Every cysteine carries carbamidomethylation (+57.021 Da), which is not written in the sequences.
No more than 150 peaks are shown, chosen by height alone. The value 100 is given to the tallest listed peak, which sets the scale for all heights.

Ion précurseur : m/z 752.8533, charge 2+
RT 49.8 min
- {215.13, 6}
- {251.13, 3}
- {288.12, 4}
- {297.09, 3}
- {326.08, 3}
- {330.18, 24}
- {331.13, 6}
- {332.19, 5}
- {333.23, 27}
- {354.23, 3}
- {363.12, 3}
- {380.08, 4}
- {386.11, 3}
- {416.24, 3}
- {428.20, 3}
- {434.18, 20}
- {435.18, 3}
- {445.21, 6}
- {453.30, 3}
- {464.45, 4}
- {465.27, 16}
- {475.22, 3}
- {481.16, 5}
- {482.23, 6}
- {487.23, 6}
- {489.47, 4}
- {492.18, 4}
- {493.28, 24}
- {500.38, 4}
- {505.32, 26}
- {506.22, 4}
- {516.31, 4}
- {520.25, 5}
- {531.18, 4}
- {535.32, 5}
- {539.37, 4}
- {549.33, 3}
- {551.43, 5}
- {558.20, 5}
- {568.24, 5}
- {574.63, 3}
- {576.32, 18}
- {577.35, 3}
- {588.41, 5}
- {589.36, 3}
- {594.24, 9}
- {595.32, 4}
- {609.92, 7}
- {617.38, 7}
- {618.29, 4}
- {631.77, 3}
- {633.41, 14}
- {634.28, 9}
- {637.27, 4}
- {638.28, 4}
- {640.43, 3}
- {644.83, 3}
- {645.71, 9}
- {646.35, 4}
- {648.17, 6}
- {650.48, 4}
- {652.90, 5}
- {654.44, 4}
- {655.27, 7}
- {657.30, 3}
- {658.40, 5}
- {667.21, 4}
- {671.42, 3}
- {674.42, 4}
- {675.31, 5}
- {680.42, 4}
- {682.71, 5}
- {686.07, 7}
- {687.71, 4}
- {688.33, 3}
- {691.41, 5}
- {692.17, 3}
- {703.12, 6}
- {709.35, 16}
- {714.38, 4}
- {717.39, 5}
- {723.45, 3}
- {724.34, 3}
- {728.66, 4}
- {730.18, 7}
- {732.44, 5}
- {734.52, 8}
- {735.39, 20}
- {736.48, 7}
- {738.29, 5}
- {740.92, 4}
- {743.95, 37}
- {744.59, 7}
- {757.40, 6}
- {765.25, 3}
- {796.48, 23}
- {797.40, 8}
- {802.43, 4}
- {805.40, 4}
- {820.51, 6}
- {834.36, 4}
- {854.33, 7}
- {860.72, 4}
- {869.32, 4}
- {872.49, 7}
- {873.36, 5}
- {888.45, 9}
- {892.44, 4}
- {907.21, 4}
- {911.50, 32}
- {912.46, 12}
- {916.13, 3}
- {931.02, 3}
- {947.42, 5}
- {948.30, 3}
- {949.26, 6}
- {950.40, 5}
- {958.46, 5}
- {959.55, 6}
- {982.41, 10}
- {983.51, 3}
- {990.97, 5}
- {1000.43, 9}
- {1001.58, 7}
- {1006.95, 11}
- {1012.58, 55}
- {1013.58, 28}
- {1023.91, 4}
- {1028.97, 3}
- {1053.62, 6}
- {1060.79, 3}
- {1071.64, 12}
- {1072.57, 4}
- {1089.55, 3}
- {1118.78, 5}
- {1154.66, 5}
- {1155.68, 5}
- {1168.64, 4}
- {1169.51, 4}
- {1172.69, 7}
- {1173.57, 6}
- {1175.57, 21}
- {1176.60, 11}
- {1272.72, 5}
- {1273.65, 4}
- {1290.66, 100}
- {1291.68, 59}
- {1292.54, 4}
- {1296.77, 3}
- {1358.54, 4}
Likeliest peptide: TIDYTDYQATWK, probability 99%
Chemical formula: C69H97N15O23; Precursor error: +2.6 ppm; Intensity explained: 56%; Bond coverage: 10 of 11; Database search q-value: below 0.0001
Fragment matches: y_10 (1290.66) | y_10 isotope (1291.68) | y_8 (1012.58) | prec-H2O 2+ (743.95) | y_7 (911.50) | y_8 isotope (1013.58) | y_2 (333.23) | y_4 (505.32) | b_4 (493.28) | b_3 (330.18) | y_6 (796.48) | y_9 (1175.57) | y_3 (434.18) | b_5-H2O (576.32) | b_6 (709.35) | a_4 (465.27) | y_5 (633.41) | b_9 (1071.64) | y_7 isotope (912.46) | y_9 isotope (1176.60) | b_8-H2O (982.41) | b_5 (594.24) | y_10 2+ (645.71) | b_8 (1000.43) | y_6 isotope (797.40) | b_8 isotope (1001.58) | b_7 (872.49) | b_2 (215.13) | b_6-H2O (691.41) | y_4 isotope (506.22) | b_11 (1358.54) | b_5 isotope (595.32) | b_9 isotope (1072.57) | y_3-H2O (416.24) | b_4-H2O (475.22) | y_3 isotope (435.18) | b_5-H2O isotope (577.35)

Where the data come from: Organism: Cutibacterium granulosum DSM 20700. Protease used: trypsin. Note that the data were acquired on Orbitrap Fusion Lumos with CID fragmentation. Fragments were measured at unit resolution, so match them within 0.5 m/z.